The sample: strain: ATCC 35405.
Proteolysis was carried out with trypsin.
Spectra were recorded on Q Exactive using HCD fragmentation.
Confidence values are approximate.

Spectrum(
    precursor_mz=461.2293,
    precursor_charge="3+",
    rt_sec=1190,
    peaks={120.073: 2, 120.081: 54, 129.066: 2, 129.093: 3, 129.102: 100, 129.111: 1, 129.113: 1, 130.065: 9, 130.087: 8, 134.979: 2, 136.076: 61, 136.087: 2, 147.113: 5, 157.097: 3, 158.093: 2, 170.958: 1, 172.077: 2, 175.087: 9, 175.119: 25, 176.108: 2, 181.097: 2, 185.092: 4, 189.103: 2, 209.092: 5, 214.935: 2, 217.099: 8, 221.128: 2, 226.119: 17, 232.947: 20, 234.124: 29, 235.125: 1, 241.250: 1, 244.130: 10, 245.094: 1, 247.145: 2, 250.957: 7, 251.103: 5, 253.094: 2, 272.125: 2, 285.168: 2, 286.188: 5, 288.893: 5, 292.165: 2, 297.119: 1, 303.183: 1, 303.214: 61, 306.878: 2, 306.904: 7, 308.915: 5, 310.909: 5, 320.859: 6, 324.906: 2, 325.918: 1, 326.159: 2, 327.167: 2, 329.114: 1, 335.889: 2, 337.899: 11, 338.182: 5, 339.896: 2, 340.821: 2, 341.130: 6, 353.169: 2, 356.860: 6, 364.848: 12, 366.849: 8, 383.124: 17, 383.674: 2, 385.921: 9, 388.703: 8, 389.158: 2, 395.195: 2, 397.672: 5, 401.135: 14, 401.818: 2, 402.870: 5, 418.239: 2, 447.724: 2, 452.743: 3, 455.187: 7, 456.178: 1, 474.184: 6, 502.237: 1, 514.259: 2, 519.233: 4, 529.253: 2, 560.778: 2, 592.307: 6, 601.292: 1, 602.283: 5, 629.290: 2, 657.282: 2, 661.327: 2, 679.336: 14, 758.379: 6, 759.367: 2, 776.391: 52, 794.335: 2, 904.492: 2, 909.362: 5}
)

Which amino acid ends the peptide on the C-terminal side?
Residue: arginine (R).

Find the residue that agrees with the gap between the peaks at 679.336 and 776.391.
Measured gap 97.055 versus residue mass 97.053: a match to proline (P).

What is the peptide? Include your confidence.
NFTDKPSSSDKR
How sure: 99%

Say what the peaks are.
303.214 is y(2)+ | 120.081 is immonium F | 776.391 is y(7)+ | 234.124 is a(2)+ | 175.119 is y(1)+ | 679.336 is y(6)+ | 388.703 is y(7)++ | 592.307 is y(5)+ | 758.379 is y(7)-H2O+ | 474.184 is int PSSSD | 602.283 is int PSSSDK | 286.188 is y(2)-NH3+ | 452.743 is y(8)++ | 904.492 is y(8)+ | 759.367 is y(7)-NH3+ | 661.327 is y(6)-H2O+ | 158.093 is y(1)-NH3+ | 418.239 is y(3)+ | 272.125 is int PSS | 560.778 is y(10)++ | 129.113 is immonium R | 245.094 is b(2)-NH3+

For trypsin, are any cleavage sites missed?
Missed sites: 1, after K11.